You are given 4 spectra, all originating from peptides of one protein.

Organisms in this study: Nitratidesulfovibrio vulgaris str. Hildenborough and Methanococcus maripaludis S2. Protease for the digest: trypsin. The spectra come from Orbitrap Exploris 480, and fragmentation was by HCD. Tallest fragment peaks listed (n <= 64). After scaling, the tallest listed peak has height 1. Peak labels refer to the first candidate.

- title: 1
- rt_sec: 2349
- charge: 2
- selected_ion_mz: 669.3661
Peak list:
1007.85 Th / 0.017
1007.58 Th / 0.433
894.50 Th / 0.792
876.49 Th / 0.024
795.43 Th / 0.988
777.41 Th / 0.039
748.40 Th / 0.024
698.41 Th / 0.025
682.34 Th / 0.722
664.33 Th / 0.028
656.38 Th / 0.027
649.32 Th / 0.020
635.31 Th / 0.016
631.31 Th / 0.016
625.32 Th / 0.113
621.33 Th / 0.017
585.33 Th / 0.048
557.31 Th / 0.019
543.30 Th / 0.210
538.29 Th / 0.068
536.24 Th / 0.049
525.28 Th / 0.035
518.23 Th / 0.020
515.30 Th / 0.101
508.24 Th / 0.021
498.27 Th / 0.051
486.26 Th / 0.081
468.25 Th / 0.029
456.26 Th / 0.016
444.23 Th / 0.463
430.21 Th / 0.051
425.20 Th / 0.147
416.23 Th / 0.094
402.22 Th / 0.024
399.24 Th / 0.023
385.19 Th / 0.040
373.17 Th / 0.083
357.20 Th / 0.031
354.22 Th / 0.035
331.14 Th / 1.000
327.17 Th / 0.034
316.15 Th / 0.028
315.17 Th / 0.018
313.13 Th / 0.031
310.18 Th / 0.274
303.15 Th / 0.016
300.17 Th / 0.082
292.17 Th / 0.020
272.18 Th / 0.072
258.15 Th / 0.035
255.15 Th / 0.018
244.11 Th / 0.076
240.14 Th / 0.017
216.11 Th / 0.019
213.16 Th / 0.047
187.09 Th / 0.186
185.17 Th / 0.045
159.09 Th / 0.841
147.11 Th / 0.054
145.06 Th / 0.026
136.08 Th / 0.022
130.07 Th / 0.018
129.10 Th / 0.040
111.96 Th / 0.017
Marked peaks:
147.11 y1 +K
310.18 y2 +Y
425.20 y3 +D
538.29 y4 +L
625.32 y5 +S
682.34 y6 +G
795.43 y7 +I
894.50 y8 +V
1007.58 y9 +L
145.06 b2 +SG
331.14 b3 +W
444.23 b4 +L
543.30 b5 +V
656.38 b6 +I
129.10 y1-H2O
292.17 y2-H2O
664.33 y6-H2O
777.41 y7-H2O
876.49 y8-H2O
313.13 b3-H2O
525.28 b5-H2O
303.15 a3
416.23 a4
515.30 a5
185.17 internal LV-CO
213.16 internal LV
216.11 internal GW-CO
240.14 internal IGS-H2O
244.11 internal GW
258.15 internal IGS
272.18 internal WL-CO
300.17 internal WL
373.17 internal GSLD
399.24 internal WLV
136.08 Y immonium
159.09 W immonium
Candidate: SGWLVIGSLDYK
P(correct): 0.99

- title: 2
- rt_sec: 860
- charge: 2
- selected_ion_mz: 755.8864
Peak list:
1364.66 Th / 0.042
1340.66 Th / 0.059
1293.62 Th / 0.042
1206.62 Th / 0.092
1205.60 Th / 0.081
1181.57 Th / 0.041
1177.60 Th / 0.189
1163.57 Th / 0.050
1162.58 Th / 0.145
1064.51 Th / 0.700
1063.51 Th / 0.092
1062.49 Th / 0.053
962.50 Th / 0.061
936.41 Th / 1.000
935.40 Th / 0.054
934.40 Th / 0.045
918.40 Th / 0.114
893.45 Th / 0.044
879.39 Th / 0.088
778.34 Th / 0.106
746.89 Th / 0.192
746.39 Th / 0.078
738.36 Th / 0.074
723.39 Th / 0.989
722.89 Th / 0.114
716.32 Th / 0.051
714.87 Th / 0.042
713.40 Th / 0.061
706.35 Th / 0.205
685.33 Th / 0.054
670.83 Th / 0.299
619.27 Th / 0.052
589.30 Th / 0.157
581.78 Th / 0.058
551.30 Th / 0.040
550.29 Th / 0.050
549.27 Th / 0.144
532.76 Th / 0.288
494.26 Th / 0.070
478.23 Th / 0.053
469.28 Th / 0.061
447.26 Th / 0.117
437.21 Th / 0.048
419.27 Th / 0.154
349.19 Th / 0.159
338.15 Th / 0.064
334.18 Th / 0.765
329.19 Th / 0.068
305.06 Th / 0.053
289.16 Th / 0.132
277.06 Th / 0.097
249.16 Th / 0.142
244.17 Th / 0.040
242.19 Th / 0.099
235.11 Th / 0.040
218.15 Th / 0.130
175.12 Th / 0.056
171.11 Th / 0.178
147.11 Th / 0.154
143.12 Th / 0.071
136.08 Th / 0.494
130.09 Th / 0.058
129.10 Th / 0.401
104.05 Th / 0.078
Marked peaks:
147.11 y1 +K
218.15 y2 +A
349.19 y3 +M
478.23 y4 +E
549.27 y5 +A
778.34 y7 +ND
879.39 y8 +T
936.41 y9 +G
1064.51 y10 +K
532.76 y10^2+
1177.60 y11 +I
589.30 y11^2+
1340.66 y12 +Y
670.83 y12^2+
706.35 y13^2+ +A
171.11 b2 +VA
334.18 b3 +Y
447.26 b4 +I
962.50 b9
1162.58 b11 +AE
1293.62 b12 +M
1364.66 b13 +A
129.10 y1-H2O
130.09 y1-NH3
918.40 y9-H2O
143.12 a2
419.27 a4
746.89 p-H2O^2+
235.11 internal AY
242.19 internal IK
104.05 M immonium
136.08 Y immonium
Candidate: VAYIKGTNDAEMAK
P(correct): 0.99

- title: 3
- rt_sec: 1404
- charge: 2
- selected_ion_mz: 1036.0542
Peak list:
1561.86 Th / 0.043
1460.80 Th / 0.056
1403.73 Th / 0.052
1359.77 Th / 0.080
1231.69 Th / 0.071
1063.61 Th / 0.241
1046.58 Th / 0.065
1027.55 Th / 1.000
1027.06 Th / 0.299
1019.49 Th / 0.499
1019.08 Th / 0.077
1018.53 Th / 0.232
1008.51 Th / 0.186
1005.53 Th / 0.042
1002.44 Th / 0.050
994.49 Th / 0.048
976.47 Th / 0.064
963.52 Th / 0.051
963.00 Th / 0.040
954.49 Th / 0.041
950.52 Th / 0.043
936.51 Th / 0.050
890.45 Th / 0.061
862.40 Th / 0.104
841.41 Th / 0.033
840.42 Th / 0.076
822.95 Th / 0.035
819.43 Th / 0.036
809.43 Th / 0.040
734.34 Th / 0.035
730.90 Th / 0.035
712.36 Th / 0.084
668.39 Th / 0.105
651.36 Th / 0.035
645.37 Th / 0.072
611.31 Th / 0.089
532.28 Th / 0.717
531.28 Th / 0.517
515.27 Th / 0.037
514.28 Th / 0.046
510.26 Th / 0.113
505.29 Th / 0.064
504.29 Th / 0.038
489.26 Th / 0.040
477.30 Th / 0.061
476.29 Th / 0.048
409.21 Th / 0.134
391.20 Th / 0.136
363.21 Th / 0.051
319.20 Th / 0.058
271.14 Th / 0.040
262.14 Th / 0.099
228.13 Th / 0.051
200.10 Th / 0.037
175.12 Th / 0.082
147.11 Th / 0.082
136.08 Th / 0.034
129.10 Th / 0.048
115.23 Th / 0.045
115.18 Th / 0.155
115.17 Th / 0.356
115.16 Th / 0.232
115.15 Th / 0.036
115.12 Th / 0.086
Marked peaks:
147.11 y1 +K
262.14 y2 +D
409.21 y3 +F
510.26 y4 +T
611.31 y5 +T
712.36 y6 +T
840.42 y8 +GA
1008.51 y10 +PA
1403.73 y14
936.51 y19^2+
200.10 b2 +QA
271.14 b3 +A
668.39 b7
950.52 b10 +PAN
1063.61 b11 +L
1231.69 b13 +PA
1359.77 b15 +GA
1460.80 b16 +T
730.90 b16^2+
1561.86 b17 +T
963.00 b20^2+ +TFD
129.10 y1-H2O
391.20 y3-H2O
963.52 y20-NH3^2+
651.36 b7-NH3
1046.58 b11-NH3
822.95 b18-H2O^2+
954.49 b20-NH3^2+
1027.06 p-H2O^2+
1027.55 p-NH3^2+
228.13 internal NL
Candidate: QAAAGLRPANLPAGATTTFDK
P(correct): 0.99

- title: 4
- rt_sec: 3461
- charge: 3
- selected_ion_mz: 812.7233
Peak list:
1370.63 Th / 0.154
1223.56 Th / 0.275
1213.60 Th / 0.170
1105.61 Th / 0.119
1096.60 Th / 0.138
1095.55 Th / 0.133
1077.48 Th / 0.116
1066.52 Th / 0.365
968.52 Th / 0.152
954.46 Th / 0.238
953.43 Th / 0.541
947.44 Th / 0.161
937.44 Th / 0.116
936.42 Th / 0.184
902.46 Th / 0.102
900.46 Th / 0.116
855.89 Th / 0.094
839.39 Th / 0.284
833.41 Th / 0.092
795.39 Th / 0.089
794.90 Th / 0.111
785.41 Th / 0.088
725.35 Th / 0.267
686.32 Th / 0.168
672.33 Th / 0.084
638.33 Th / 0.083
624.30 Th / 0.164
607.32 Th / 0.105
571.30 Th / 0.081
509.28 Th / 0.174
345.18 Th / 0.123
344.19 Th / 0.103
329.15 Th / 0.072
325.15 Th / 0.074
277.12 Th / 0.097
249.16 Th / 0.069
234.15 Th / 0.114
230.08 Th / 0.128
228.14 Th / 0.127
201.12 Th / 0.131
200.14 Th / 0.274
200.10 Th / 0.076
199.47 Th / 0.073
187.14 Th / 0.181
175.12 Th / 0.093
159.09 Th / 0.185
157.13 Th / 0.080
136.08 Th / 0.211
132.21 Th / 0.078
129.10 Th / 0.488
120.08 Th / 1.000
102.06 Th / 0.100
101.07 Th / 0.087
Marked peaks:
234.15 y2 +SK
509.28 y4 +FQ
624.30 y5 +D
725.35 y6 +T
839.39 y7 +N
953.43 y8 +N
1066.52 y9 +L
1213.60 y10 +F
200.14 b2 +AK
571.30 b5 +GQW
686.32 b6 +D
833.41 b7 +F
947.44 b8 +N
1223.56 b10 +FE
1370.63 b11 +F
129.10 y1-H2O
344.19 y3-H2O
345.18 y3-NH3
936.42 y8-NH3
120.08 b3-H2O^2+
1077.48 b9-NH3
228.14 internal LN
277.12 internal FE
101.07 Q immonium
102.06 E immonium
159.09 W immonium
Candidate: AKGQWDFNFEFLNNTDFQSK
P(correct): 0.99

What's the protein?
Porin (DVU_0799, Q72DY0, Nitratidesulfovibrio vulgaris).

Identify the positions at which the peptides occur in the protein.
AKGQWDFNFEFLNNTDFQSK (28-47), QAAAGLRPANLPAGATTTFDK (226-246), SGWLVIGSLDYK (286-297), VAYIKGTNDAEMAK (380-393).

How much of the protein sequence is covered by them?
67 of 466 residues covered (14%).